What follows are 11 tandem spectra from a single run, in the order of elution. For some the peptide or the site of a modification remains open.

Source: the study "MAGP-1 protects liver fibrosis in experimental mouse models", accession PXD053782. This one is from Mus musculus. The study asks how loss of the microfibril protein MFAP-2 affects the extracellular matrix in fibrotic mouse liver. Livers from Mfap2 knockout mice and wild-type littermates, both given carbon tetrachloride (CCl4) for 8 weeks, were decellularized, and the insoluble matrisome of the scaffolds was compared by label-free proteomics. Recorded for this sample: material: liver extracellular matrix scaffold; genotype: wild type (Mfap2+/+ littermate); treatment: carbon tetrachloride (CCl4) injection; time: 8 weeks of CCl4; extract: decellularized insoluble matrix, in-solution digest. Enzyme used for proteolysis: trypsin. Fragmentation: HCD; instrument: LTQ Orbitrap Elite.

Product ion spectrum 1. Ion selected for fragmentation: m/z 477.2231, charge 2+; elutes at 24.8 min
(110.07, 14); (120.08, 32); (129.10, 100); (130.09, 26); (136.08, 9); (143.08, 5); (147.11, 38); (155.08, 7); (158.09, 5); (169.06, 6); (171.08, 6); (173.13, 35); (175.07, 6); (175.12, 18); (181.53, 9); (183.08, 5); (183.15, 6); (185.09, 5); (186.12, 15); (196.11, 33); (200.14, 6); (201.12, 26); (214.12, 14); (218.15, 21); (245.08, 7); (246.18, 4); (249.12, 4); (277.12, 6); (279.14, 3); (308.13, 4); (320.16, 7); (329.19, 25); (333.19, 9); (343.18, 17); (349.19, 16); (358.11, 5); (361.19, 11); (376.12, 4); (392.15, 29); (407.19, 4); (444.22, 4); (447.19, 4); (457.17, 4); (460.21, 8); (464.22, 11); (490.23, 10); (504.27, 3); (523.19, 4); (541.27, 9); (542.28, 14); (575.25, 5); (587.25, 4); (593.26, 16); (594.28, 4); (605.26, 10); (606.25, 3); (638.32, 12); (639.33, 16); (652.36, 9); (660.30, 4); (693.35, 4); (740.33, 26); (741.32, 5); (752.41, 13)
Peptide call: (+27.99)-GKFEDMAK
Assignment confidence: 90%
Calculated mass: 952.4324 Da
Precursor mass error: -0.8 ppm
Explained intensity: 63%
Cleavages seen: 6 of 7
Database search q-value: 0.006
Precursor neutral mass: 952.432 Da
Peaks accounted for: y1 = 147.11, y2 = 218.15, y3 = 349.19, y4 = 464.22, y5 = 593.26, y6 = 740.33, b2 = 214.12, b3 = 361.19, b4 = 490.23, b5 = 605.26, y1-H2O = 129.10, y1-NH3 = 130.09, y2-H2O = 200.14, y2-NH3 = 201.12, y5-H2O = 575.25, b2-H2O = 196.11, b3-H2O = 343.18, b5-H2O = 587.25, a2 = 186.12, a3 = 333.19, ED internal = 245.08, FE-CO internal = 249.12, FE internal = 277.12, EDM-H2O internal = 358.11, EDM internal = 376.12, FED internal = 392.15, FEDM internal = 523.19, imm F = 120.08

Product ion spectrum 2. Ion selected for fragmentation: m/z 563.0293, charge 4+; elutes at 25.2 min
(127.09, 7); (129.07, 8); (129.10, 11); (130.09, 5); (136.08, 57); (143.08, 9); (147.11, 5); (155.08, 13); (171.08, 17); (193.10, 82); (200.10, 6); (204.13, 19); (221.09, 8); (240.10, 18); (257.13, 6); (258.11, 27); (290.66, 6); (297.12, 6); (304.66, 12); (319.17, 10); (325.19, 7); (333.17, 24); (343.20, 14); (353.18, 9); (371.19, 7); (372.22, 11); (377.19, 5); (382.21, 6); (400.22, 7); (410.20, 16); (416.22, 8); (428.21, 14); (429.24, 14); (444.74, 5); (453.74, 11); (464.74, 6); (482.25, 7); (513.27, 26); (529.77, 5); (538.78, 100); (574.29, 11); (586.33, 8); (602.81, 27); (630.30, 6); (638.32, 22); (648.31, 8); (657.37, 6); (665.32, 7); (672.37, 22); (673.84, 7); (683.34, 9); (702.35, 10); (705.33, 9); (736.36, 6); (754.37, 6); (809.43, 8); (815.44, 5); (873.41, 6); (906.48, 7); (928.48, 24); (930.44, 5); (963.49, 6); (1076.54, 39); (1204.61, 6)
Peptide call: GYP(+15.99)GSIGPTGAAGAP(+15.99)GPHGSVGPAGK
Assignment confidence: 65%
Runners-up: another sequence or form, probability 35%
Precursor neutral mass: 2248.088 Da
Peaks accounted for: y1 = 147.11, y2 = 204.13, y4 = 372.22, y5 = 429.24, y8 = 672.37, y9 = 809.43, y10 = 906.48, y10 2+ = 453.74, y11 = 963.49, y11 2+ = 482.25, y12 = 1076.54, y12 2+ = 538.78, y13 2+ = 574.29, y14 = 1204.61, y14 2+ = 602.81, y15 2+ = 638.32, y16 2+ = 673.84, y17 2+ = 702.35, b2 = 221.09, b7 = 648.31, y1-H2O = 129.10, y1-NH3 = 130.09, y10-H2O 2+ = 444.74, y12-H2O 2+ = 529.77, y16-NH3 2+ = 665.32, b22-H2O 2+ = 930.44, a2 = 193.10, GP-CO internal = 127.09, GA internal = 129.07, AA internal = 143.08, GP internal = 155.08, P(+15.99)G internal = 171.08, GAA internal = 200.10, P(+15.99)GS-H2O internal = 240.10, GAAG internal = 257.13, P(+15.99)GS internal = 258.11, VGPA internal = 325.19, P(+15.99)GSI internal = 371.19, P(+15.99)GSIG internal = 428.21, imm Y = 136.08

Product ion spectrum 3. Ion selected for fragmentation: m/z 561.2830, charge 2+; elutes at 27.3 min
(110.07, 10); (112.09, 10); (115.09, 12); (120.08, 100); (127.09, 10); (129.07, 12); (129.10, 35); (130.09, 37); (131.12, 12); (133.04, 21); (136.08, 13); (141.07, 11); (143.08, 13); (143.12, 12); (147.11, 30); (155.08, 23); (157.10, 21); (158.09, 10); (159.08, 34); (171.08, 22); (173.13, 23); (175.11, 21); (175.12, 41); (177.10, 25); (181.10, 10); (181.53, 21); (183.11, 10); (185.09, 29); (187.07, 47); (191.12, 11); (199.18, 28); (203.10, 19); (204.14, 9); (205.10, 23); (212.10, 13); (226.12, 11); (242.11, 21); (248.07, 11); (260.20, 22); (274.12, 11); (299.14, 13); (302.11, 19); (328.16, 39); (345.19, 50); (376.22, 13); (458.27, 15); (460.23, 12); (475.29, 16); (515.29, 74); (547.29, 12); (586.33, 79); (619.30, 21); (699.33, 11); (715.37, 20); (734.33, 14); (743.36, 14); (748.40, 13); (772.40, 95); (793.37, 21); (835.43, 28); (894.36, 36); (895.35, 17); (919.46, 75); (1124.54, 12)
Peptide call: TTFGEAGLP(+15.99)GR
Assignment confidence: 75%
Runners-up: another sequence or form, probability 25%
Precursor neutral mass: 1120.551 Da
Peaks accounted for: y1 = 175.12, y3 = 345.19, y4 = 458.27, y5 = 515.29, y6 = 586.33, y7 = 715.37, y8 = 772.40, y9 = 919.46, y9 2+ = 460.23, b2 = 203.10, y1-NH3 = 158.09, y3-NH3 = 328.16, b2-H2O = 185.09, a2 = 175.11, AG internal = 129.07, P(+15.99)G-CO internal = 143.08, GE-CO internal = 159.08, P(+15.99)G internal = 171.08, FG-CO internal = 177.10, GE internal = 187.07, FG internal = 205.10, imm R-NH3 = 112.09, imm F = 120.08

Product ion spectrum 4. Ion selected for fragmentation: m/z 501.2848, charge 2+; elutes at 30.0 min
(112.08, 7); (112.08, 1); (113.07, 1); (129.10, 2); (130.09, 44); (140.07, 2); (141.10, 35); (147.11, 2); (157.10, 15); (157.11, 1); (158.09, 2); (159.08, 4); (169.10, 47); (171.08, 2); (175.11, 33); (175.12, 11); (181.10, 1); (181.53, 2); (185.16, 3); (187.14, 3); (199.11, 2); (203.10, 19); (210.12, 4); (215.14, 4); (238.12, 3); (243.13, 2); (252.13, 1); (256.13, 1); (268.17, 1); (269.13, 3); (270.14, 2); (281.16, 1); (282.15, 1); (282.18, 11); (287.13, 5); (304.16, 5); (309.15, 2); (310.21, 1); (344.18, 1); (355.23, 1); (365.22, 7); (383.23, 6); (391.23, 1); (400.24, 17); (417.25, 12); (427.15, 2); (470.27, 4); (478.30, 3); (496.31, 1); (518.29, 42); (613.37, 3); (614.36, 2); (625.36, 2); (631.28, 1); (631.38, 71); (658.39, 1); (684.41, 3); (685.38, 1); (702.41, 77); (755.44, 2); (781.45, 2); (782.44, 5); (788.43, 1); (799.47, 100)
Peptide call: TTPALTIER
Assignment confidence: 99%
Calculated mass: 1000.5553 Da
Precursor mass error: -0.3 ppm
Explained intensity: 81%
Cleavages seen: 7 of 8
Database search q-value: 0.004
Precursor neutral mass: 1000.555 Da
Peaks accounted for: y1 = 175.12, y2 = 304.16, y3 = 417.25, y4 = 518.29, y5 = 631.38, y6 = 702.41, y7 = 799.47, y7 2+ = 400.24, b2 = 203.10, y1-NH3 = 158.09, y2-NH3 = 287.13, y5-H2O = 613.37, y5-NH3 = 614.36, y6-H2O = 684.41, y6-NH3 = 685.38, y7-H2O = 781.45, y7-NH3 = 782.44, y7-H2O 2+ = 391.23, b3-H2O = 282.15, a2 = 175.11, PA-CO internal = 141.10, PA internal = 169.10, TP-H2O internal = 181.10, LT-CO internal = 187.14, TP internal = 199.11, LT internal = 215.14, IE internal = 243.13, TPA-H2O internal = 252.13, TPA internal = 270.14, PAL internal = 282.18, TIE internal = 344.18, TPAL internal = 383.23, PALTIE internal = 625.36

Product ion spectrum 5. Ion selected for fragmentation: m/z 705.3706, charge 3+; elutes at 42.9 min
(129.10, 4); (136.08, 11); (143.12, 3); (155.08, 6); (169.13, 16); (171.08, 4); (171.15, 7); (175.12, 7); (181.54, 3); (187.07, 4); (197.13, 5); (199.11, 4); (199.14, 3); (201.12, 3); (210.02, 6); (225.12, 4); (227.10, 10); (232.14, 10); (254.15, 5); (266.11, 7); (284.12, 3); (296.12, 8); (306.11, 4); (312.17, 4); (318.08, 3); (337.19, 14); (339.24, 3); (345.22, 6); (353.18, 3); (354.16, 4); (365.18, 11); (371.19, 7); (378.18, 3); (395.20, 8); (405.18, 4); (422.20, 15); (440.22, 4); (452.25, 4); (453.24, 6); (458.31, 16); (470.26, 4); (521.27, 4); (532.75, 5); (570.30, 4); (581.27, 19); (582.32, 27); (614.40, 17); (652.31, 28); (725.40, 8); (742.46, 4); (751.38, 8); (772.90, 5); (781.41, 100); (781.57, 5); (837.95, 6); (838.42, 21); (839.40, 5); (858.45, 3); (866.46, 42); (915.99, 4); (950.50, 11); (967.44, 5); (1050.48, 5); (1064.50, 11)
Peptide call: EGPVGLP(+15.99)GIDGRP(+15.99)GPIGP(+15.99)AGPR
Assignment confidence: 25%
Runners-up: EGPVGLP(+15.99)GIDGRP(+15.99)GPIGPAGP(+15.99)R, probability 10%; another sequence or form, probability 65%
The site of the modification is ambiguous.
Precursor neutral mass: 2113.090 Da
Peaks accounted for under the best match: y1 = 175.12, y6 = 570.30, y10 = 950.50, y12 2+ = 582.32, y16 2+ = 781.41, y17 2+ = 837.95, y18 2+ = 866.46, y19 2+ = 915.99, b2 = 187.07, b3 = 284.12, b5 = 440.22, b16 2+ = 772.90, y3-NH3 = 312.17, b3-H2O = 266.11, b4-H2O = 365.18, b5-H2O = 422.20, GP internal = 155.08, PV-CO internal = 169.13, P(+15.99)G internal = 171.08, PV internal = 197.13, GPV internal = 254.15, PIGP(+15.99)A internal = 452.25

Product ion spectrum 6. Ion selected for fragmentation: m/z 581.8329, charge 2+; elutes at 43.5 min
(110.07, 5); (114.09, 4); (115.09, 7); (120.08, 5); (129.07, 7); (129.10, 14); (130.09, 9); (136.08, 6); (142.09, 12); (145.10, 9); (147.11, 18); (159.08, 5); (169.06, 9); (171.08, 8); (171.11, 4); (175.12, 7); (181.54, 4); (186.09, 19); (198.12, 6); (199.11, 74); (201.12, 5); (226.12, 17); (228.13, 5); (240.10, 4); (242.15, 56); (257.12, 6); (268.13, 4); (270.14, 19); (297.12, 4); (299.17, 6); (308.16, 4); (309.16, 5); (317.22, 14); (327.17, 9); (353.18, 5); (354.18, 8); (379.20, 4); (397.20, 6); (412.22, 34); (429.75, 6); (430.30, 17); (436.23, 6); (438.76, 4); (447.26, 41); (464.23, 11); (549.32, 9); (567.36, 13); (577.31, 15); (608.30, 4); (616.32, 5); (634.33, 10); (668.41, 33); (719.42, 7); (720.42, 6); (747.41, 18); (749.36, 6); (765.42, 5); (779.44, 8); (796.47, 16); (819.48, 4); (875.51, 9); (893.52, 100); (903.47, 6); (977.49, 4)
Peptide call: (+27.99)-LGAPQTHLGLK
Assignment confidence: 85%
Runners-up: another sequence or form, probability 15%
Calculated mass: 1161.6506 Da
Precursor mass error: +0.5 ppm
Explained intensity: 69%
Cleavages seen: 10 of 10
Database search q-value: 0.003
Precursor neutral mass: 1161.651 Da
Peaks accounted for: y1 = 147.11, y3 = 317.22, y4 = 430.30, y5 = 567.36, y6 = 668.41, y7 = 796.47, y8 = 893.52, y8 2+ = 447.26, b1 = 142.09, b2 = 199.11, b3 = 270.14, b9 = 903.47, y1-H2O = 129.10, y1-NH3 = 130.09, y7-NH3 = 779.44, y8-H2O = 875.51, y8-NH3 2+ = 438.76, a1 = 114.09, a2 = 171.11, a3 = 242.15, GA internal = 129.07, PQ-CO internal = 198.12, PQ internal = 226.12, PQT-H2O internal = 309.16, PQT internal = 327.17, PQTH internal = 464.23, PQTHL internal = 577.31, PQTHLG internal = 634.33, imm H = 110.07

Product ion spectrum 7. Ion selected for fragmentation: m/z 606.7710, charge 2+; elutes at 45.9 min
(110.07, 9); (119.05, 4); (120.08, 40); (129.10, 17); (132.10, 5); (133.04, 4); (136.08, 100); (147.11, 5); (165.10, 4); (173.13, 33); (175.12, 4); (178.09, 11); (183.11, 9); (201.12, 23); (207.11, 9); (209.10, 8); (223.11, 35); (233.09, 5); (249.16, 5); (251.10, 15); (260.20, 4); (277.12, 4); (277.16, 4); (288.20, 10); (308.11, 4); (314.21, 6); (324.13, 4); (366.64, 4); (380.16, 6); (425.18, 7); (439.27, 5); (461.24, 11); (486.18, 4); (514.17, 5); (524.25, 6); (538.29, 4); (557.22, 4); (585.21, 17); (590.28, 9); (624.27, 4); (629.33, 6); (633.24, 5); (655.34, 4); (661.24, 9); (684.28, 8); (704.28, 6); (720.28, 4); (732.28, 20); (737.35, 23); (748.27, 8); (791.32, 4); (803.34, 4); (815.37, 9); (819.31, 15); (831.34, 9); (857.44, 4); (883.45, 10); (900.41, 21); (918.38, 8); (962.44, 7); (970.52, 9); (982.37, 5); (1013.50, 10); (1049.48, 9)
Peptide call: YSFC(+57.02)TDHAVL
Assignment confidence: 95%
Calculated mass: 1211.5281 Da
Precursor mass error: -0.5 ppm
Explained intensity: 40%
Cleavages seen: 7 of 9
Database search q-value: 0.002
Precursor neutral mass: 1211.527 Da
Peaks accounted for: y1 = 132.10, y4 = 439.27, y6 = 655.34, y7 = 815.37, y8 = 962.44, y9 = 1049.48, b2 = 251.10, b8 = 982.37, b2-H2O = 233.09, b3-H2O = 380.16, a2 = 223.11, DHA internal = 324.13, TDHA internal = 425.18, C(+57.02)TDH internal = 514.17, imm H = 110.07, imm F = 120.08, imm C(cam) = 133.04, imm Y = 136.08

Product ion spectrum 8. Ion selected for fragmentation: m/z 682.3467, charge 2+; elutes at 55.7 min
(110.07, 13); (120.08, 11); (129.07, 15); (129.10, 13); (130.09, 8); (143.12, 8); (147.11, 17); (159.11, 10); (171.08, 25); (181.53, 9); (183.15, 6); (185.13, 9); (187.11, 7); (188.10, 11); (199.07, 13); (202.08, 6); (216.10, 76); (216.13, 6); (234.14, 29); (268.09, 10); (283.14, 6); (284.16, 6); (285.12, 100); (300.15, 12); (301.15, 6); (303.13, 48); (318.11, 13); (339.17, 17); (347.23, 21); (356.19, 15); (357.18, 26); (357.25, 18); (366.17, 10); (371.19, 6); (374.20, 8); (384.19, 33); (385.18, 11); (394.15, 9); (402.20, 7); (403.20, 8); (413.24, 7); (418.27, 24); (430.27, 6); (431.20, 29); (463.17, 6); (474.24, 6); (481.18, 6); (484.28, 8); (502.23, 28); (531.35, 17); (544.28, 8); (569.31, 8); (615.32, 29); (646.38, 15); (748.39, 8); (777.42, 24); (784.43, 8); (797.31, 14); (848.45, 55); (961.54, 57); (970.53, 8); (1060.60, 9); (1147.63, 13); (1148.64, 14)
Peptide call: C(+39.99)LHSVGC(+57.02)PLPLK
Assignment confidence: 40%
Runners-up: TNSLVLDNC(+57.02)ISK, probability 25%; another sequence or form, probability 35%
Different peptides fit this precursor.
Precursor neutral mass: 1362.679 Da
Peaks accounted for under the best match: y1 = 147.11, y3 = 357.25, y7 = 784.43, y9 = 970.53, b3 = 394.15, b4 = 481.18, b7 = 797.31, y1-H2O = 129.10, y1-NH3 = 130.09, b4-H2O = 463.17, imm H = 110.07

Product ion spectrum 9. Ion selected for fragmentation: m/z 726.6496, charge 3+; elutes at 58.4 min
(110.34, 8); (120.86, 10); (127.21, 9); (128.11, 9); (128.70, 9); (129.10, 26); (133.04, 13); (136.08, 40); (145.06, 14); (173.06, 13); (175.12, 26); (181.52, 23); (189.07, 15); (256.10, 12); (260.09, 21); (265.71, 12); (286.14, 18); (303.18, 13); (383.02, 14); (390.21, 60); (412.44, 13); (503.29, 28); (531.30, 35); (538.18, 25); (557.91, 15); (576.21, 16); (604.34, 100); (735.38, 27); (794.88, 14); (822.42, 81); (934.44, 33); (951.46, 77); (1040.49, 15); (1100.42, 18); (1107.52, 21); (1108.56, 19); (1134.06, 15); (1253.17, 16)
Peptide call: N(+0.98)GSYDIGMAC(+57.02)GVESMTLSQR as its M+1 isotope
Assignment confidence: 90%
Calculated mass: 2175.9235 Da
Explained intensity: 65%
Cleavages seen: 12 of 19
Precursor neutral mass: 2176.927 Da (M+1 peak)
Peaks accounted for: y1 = 175.12, y2 = 303.18, y3 = 390.21, y4 = 503.29, y5 = 604.34, y6 = 735.38, y7 = 822.42, y8 = 951.46, y10 = 1107.52, b2 = 173.06, b3 = 260.09, b5 = 538.18, y8-NH3 = 934.44, a2 = 145.06, GM internal = 189.07, imm C(cam) = 133.04, imm Y = 136.08

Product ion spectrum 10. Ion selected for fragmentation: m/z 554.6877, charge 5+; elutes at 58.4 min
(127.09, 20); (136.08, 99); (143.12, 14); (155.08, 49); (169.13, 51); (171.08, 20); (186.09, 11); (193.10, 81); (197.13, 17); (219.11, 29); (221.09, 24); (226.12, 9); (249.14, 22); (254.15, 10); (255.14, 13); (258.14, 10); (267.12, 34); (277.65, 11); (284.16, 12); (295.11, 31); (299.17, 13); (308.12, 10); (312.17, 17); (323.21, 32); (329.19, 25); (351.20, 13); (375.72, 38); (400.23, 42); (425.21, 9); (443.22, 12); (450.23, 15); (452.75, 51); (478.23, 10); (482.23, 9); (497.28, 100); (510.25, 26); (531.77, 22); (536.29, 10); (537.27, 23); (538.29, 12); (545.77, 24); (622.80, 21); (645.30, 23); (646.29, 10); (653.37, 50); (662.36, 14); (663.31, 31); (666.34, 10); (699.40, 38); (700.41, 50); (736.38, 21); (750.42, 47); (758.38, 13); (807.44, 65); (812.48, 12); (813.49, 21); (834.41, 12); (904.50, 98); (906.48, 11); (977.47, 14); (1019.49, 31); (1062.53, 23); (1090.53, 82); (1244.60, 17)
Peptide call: GYSGLQGLP(+15.99)GLAGLHGDQGAPGPVGPAGPR
Assignment confidence: 30%
Runners-up: another sequence or form, probability 70%
Precursor neutral mass: 2768.402 Da
Peaks accounted for: y3 = 329.19, y4 = 400.23, y5 = 497.28, y5 2+ = 249.14, y6 2+ = 277.65, y7 = 653.37, y8 = 750.42, y8 2+ = 375.72, y9 = 807.44, y10 = 904.50, y10 2+ = 452.75, b2 = 221.09, b3 = 308.12, b5 = 478.23, b7 = 663.31, y2-NH3 = 255.14, y3-NH3 = 312.17, y6-NH3 = 537.27, b7-H2O = 645.30, b7-NH3 = 646.29, b8-H2O = 758.38, a2 = 193.10, a5 = 450.23, PG-CO internal = 127.09, PG internal = 155.08, PV-CO internal = 169.13, P(+15.99)G internal = 171.08, QG internal = 186.09, PV internal = 197.13, GAP internal = 226.12, GPV internal = 254.15, SGL internal = 258.14, GLP(+15.99) internal = 284.16, GLQ internal = 299.17, PGPV internal = 351.20, imm Y = 136.08

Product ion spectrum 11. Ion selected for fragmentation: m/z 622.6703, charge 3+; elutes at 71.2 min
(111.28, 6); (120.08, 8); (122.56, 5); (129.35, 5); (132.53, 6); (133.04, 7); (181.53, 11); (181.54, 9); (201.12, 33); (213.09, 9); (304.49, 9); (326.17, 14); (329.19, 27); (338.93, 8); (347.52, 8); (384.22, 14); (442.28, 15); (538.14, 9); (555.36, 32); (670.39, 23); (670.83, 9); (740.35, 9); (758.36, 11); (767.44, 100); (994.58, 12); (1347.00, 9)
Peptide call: DLPSTATSVNIPDLLPGR
Assignment confidence: 90%
Calculated mass: 1864.9894 Da
Precursor mass error: -0.2 ppm
Explained intensity: 69%
Cleavages seen: 7 of 17
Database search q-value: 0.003
Precursor neutral mass: 1864.989 Da
Peaks accounted for: y3 = 329.19, y4 = 442.28, y5 = 555.36, y6 = 670.39, y7 = 767.44, y7 2+ = 384.22, y9 = 994.58, b3 = 326.17, a2 = 201.12, PD internal = 213.09